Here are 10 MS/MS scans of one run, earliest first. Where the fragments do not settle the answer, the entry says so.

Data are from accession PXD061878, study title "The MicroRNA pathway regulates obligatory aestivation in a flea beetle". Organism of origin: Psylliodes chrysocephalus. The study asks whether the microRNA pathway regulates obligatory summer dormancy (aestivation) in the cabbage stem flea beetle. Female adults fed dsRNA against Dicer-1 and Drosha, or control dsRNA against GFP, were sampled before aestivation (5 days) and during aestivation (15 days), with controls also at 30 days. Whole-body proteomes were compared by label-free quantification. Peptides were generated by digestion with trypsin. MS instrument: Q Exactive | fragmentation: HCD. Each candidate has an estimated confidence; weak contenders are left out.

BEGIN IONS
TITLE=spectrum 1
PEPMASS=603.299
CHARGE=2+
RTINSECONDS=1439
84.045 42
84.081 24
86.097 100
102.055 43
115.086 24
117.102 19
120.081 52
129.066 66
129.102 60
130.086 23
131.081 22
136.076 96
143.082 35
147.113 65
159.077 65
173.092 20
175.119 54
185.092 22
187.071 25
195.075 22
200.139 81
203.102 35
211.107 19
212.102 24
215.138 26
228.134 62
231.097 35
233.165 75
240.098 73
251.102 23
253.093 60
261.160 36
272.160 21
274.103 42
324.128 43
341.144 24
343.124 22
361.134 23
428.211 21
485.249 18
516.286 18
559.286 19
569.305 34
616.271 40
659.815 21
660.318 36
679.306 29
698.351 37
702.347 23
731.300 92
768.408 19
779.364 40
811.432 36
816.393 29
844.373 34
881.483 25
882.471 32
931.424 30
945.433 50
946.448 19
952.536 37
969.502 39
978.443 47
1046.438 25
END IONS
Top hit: FLENGEGNGIR, probable, 85%
Modified residues: none; Explained intensity: 21%; Bonds covered: 5 of 10
Annotation: 84.045 immonium E-H2O, 86.097 immonium L/I, 102.055 immonium E, 120.081 immonium F, 175.119 y(1), 233.165 a(2), 261.160 b(2), 516.286 y(5), 702.347 y(7), 816.393 y(8), 945.433 y(9)

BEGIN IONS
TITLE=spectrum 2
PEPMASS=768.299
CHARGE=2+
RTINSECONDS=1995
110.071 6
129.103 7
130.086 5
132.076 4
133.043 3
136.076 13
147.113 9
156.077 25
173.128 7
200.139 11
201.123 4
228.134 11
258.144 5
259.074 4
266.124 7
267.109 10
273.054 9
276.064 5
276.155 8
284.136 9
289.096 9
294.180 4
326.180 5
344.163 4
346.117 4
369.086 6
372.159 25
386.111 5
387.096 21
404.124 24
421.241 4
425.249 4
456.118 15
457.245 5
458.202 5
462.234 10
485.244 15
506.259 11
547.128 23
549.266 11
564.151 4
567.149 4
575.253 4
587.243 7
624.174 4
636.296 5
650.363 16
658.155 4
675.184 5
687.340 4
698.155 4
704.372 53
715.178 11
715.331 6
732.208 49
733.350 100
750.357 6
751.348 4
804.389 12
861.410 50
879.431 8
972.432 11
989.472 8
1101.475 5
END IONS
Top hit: C[Pyro-carbamidomethyl]ENC[Carbamidomethyl]QGAPSSWEK, likely, 75%
Annotation: 129.103 y(1)-H2O, 130.086 y(1)-NH3, 133.043 immonium C(cam), 147.113 y(1), 258.144 y(2)-H2O, 273.054 b(2), 276.155 y(2), 289.096 int C[Carbamidomethyl]Q, 346.117 int C[Carbamidomethyl]QG, 369.086 b(3)-H2O, 386.111 int ENC[Carbamidomethyl]-H2O, 387.096 b(3), 404.124 int ENC[Carbamidomethyl], 458.202 int PSSW, 462.234 y(3), 547.128 b(4), 549.266 y(4), 575.253 y(10)++, 587.243 int PSSWE, 636.296 y(5), 658.155 b(5)-NH3, 675.184 b(5), 715.178 b(6)-NH3, 732.208 b(6), 733.350 y(6), 804.389 y(7), 861.410 y(8), 972.432 y(9)-NH3, 989.472 y(9)

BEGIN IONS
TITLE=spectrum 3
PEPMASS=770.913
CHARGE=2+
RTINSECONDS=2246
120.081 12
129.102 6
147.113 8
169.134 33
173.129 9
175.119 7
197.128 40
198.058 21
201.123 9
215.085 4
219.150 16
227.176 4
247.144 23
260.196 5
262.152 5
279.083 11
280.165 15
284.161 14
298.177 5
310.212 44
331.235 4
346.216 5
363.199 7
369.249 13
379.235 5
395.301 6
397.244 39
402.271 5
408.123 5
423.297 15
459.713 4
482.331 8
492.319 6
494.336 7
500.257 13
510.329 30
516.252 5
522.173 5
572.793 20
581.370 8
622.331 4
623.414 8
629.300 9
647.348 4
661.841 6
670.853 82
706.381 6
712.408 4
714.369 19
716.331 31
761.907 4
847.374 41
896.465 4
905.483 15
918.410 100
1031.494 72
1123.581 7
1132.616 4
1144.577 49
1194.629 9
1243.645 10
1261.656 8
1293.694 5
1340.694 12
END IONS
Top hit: no peptide assigned

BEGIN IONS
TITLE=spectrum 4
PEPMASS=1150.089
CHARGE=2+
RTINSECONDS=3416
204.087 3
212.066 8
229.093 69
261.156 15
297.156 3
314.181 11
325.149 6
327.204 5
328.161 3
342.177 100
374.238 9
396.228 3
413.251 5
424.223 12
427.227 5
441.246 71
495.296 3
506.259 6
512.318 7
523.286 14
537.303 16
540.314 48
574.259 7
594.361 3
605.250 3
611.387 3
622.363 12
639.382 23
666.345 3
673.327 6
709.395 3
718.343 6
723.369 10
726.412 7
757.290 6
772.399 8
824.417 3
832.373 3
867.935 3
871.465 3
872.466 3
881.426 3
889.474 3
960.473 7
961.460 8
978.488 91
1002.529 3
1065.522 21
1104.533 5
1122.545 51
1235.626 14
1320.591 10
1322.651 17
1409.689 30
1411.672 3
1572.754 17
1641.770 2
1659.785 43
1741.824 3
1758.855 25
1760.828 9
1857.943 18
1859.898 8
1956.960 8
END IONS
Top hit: NNIVVVSYSSLGSPGTGEYLNK via the M+1 peak, confident, 99%
Modified residues: none; Explained intensity: 84%; Bonds covered: 18 of 21
Annotation: 212.066 b(2)-NH3, 229.093 b(2), 261.156 y(2), 314.181 a(3), 325.149 b(3)-NH3, 327.204 int NIV, 342.177 b(3), 374.238 y(3), 413.251 a(4), 424.223 b(4)-NH3, 441.246 b(4), 512.318 a(5), 523.286 b(5)-NH3, 537.303 y(4), 540.314 b(5), 611.387 a(6), 639.382 b(6), 666.345 y(5), 723.369 y(6), 726.412 b(7), 824.417 y(7), 871.465 b(8)-H2O, 872.466 b(8)-H2O iso1, 889.474 b(8), 960.473 y(9)-H2O, 961.460 y(9)-NH3, 978.488 y(9), 1065.522 y(10), 1104.533 y(11)-H2O, 1122.545 y(11), 1235.626 y(12), 1322.651 y(13), 1409.689 y(14), 1572.754 y(15), 1641.770 y(16)-H2O, 1659.785 y(16), 1741.824 y(17)-NH3, 1758.855 y(17)

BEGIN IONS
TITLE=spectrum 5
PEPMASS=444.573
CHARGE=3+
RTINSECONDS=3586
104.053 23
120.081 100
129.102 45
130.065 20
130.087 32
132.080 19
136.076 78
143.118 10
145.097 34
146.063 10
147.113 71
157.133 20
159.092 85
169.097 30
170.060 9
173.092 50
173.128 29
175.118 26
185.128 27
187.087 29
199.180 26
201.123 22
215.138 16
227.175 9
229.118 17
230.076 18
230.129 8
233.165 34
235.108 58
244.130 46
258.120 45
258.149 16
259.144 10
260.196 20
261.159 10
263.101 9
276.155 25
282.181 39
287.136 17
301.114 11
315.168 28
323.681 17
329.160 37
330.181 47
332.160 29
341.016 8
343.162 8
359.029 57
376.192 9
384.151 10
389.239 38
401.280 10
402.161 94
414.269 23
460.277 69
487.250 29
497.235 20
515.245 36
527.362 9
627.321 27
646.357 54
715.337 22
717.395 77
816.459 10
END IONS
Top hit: TANDIVAWALEK via the M+1 peak, confident, 99%
Modified residues: none; Explained intensity: 51%; Bonds covered: 10 of 11
Annotation: 129.102 y(1)-H2O, 130.087 y(1)-NH3, 145.097 a(2), 147.113 y(1), 157.133 int AL-CO, 159.092 immonium W, 173.092 b(2), 185.128 int AL, 201.123 int DI-CO, 229.118 int DI, 230.076 int ND, 276.155 y(2), 287.136 b(3), 301.114 int AND, 315.168 y(5)-NH3++, 323.681 y(5)++, 329.160 int AWA, 343.162 int NDI, 384.151 b(4)-H2O, 389.239 y(3), 402.161 b(4), 460.277 y(4), 487.250 a(5), 497.235 b(5)-H2O, 515.245 b(5), 646.357 y(5), 717.395 y(6), 816.459 y(7)

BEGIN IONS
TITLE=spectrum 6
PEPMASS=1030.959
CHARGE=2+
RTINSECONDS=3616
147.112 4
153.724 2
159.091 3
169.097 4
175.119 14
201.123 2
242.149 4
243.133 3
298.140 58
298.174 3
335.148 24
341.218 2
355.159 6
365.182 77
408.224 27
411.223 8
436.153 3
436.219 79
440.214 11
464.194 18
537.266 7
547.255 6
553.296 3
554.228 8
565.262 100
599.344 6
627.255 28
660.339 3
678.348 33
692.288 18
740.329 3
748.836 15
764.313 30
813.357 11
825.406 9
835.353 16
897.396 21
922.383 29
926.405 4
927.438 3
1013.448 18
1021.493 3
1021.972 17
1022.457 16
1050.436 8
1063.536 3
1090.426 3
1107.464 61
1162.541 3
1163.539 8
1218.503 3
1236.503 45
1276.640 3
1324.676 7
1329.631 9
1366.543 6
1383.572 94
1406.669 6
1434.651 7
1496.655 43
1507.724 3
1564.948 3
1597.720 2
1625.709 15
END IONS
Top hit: LN[Ammonia-loss]GPAEIFEGQSAHYEC[Carbamidomethyl]R, likely, 70%
Annotation: 169.097 int PA, 175.119 y(1), 243.133 int EI, 298.140 int PAE, 335.148 y(2), 355.159 int GPAE, 365.182 b(4), 408.224 a(5), 411.223 int PAEI, 436.219 b(5), 464.194 y(3), 537.266 a(6), 547.255 b(6)-H2O, 554.228 y(9)++, 565.262 b(6), 627.255 y(4), 660.339 b(7)-H2O, 678.348 b(7), 692.288 y(11)++, 740.329 y(12)-NH3++, 748.836 y(12)++, 764.313 y(5), 813.357 y(13)++, 825.406 b(8), 835.353 y(6), 897.396 y(15)++, 922.383 y(7), 1021.972 parent-H2O++, 1022.457 parent-NH3++, 1050.436 y(8), 1090.426 y(9)-NH3, 1107.464 y(9), 1218.503 y(10)-H2O, 1236.503 y(10), 1366.543 y(11)-NH3, 1383.572 y(11), 1406.669 a(14), 1434.651 b(14), 1496.655 y(12), 1597.720 b(15), 1625.709 y(13)

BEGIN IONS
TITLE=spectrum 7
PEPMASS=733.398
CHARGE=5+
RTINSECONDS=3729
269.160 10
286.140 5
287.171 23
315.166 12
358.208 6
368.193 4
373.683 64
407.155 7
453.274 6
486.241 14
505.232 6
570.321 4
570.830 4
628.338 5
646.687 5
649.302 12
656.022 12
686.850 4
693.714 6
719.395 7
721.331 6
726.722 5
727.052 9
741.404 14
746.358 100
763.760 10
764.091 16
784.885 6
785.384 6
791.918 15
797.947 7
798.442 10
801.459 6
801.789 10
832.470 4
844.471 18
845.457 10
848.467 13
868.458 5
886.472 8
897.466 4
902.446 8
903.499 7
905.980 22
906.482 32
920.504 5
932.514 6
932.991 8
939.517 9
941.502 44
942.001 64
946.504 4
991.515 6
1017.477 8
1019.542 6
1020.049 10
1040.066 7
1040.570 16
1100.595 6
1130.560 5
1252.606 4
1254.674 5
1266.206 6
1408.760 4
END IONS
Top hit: ITKEEWVTLKPTTPFGHLPILEIDGVPYSHSR via the M+2 peak, probable, 90%
Modified residues: none; Explained intensity: 57%; Bonds covered: 13 of 31
Annotation: 286.140 int IDG, 373.683 y(6)++, 453.274 int PILE, 486.241 y(4), 649.302 y(5), 656.022 b(17)+++, 686.850 y(12)++, 693.714 b(18)+++, 746.358 y(6), 763.760 b(20)+++, 764.091 b(20)+++ iso1, 791.918 y(14)++, 801.459 b(21)+++, 801.789 b(21)+++ iso1, 844.471 b(22)+++, 848.467 y(15)++, 868.458 b(7)-H2O, 886.472 b(7), 902.446 y(8), 905.980 b(16)-H2O++, 906.482 b(16)-NH3++, 920.504 b(24)+++, 939.517 b(25)+++, 1017.477 y(9), 1040.066 b(18)++, 1040.570 b(18)++ iso1, 1100.595 b(9), 1130.560 y(10), 1266.206 b(22)++, 1408.760 b(25)++

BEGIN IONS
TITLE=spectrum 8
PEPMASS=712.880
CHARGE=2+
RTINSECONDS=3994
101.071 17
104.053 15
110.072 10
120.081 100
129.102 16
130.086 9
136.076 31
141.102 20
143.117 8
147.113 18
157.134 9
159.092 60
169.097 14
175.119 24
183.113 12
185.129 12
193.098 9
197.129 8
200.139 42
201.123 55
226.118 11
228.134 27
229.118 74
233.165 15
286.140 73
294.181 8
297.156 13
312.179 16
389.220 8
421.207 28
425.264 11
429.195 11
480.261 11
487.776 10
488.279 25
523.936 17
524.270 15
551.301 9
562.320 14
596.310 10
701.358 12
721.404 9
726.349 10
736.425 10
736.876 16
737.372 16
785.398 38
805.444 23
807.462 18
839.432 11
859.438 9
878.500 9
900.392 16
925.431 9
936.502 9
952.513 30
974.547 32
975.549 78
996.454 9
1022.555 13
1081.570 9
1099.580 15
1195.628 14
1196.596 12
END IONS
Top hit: VEGYPGVGLAWFK via the M+2 peak, confident, 99%
Modified residues: none; Explained intensity: 47%; Bonds covered: 8 of 12
Annotation: 120.081 immonium F, 129.102 y(1)-H2O, 130.086 y(1)-NH3, 136.076 immonium Y, 147.113 y(1), 159.092 immonium W, 201.123 a(2), 229.118 b(2), 286.140 b(3), 294.181 y(2), 480.261 y(3), 487.776 y(9)++, 488.279 y(9)++ iso1, 551.301 y(4), 721.404 y(6), 974.547 y(9), 975.549 y(9) iso1

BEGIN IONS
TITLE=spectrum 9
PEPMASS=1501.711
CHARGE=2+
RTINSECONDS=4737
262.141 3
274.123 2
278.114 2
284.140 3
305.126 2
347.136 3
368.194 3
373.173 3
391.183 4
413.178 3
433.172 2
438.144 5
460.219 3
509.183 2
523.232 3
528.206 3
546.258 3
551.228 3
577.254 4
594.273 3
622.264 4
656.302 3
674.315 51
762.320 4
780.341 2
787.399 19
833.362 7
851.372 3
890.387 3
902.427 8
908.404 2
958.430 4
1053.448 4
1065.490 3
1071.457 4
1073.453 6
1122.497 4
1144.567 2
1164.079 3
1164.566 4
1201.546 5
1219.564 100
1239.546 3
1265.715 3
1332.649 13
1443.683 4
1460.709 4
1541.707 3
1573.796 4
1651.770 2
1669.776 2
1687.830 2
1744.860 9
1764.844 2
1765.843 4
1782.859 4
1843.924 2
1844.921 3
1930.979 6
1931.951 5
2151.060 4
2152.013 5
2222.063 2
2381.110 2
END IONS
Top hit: GGYC[Carbamidomethyl]IAGTAGYSVGNLQIPGYDLPWEDK via the M+1 peak, confident, 99%
Modified residues: carbamidomethylation on C4; Explained intensity: 83%; Bonds covered: 20 of 27
Annotation: 262.141 y(2), 274.123 int C[Carbamidomethyl]I, 278.114 b(3), 284.140 int PW, 373.173 y(3)-H2O, 391.183 y(3), 433.172 int PGYD, 438.144 b(4), 523.232 a(5), 528.206 int PWED, 546.258 int PGYDL, 551.228 b(5), 594.273 a(6), 622.264 b(6), 656.302 y(5)-H2O, 674.315 y(5), 762.320 b(8)-H2O, 780.341 b(8), 787.399 y(6), 833.362 b(9)-H2O, 851.372 b(9), 890.387 b(10)-H2O, 902.427 y(7), 1053.448 b(11)-H2O, 1065.490 y(8), 1071.457 b(11), 1201.546 y(10)-H2O, 1219.564 y(10), 1239.546 b(13)-H2O, 1332.649 y(11), 1443.683 y(12)-NH3, 1460.709 y(12), 1541.707 b(16), 1573.796 y(13), 1669.776 b(17), 1687.830 y(14), 1744.860 y(15), 1764.844 b(18)-H2O, 1765.843 b(18)-H2O iso1, 1782.859 b(18), 1843.924 y(16), 1844.921 y(16) iso1, 2151.060 y(19), 2222.063 y(20)

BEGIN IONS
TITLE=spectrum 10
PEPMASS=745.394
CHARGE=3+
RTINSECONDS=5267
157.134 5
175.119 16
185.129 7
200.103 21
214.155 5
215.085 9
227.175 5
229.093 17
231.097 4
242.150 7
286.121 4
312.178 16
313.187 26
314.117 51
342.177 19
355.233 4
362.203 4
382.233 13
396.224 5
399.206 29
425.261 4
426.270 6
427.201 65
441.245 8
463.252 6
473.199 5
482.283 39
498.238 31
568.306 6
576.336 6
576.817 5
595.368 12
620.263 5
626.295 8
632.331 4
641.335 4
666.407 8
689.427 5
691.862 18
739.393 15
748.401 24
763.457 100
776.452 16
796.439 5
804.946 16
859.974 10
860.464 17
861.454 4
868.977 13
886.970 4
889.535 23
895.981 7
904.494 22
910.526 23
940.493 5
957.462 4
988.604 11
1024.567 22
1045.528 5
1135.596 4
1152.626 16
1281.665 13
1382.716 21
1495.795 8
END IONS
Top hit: C[Pyro-carbamidomethyl]VALAQLLTEQNFPAIGIHR, likely, 70%
Annotation: 157.134 int AL-CO, 175.119 y(1), 185.129 int AL, 200.103 int AQ, 214.155 int QL-CO, 215.085 a(2), 227.175 int LL, 231.097 int TE, 242.150 int QL, 286.121 a(3), 312.178 y(2), 313.187 int LAQ, 314.117 b(3), 355.233 int QLL, 382.233 y(7)++, 399.206 a(4), 425.261 y(3), 426.270 int LAQL, 427.201 b(4), 473.199 int TEQN, 482.283 y(4), 498.238 b(5), 568.306 y(10)-NH3++, 576.817 y(10)++, 595.368 y(5), 626.295 b(6), 632.331 y(11)-H2O++, 641.335 y(11)++, 666.407 y(6), 691.862 y(12)++, 748.401 y(13)++, 763.457 y(7), 796.439 y(14)-NH3++, 804.946 y(14)++, 859.974 y(15)-H2O++, 860.464 y(15)-NH3++, 868.977 y(15)++, 895.981 y(16)-NH3++, 904.494 y(16)++, 910.526 y(8), 1024.567 y(9), 1135.596 y(10)-NH3, 1152.626 y(10), 1281.665 y(11), 1382.716 y(12), 1495.795 y(13)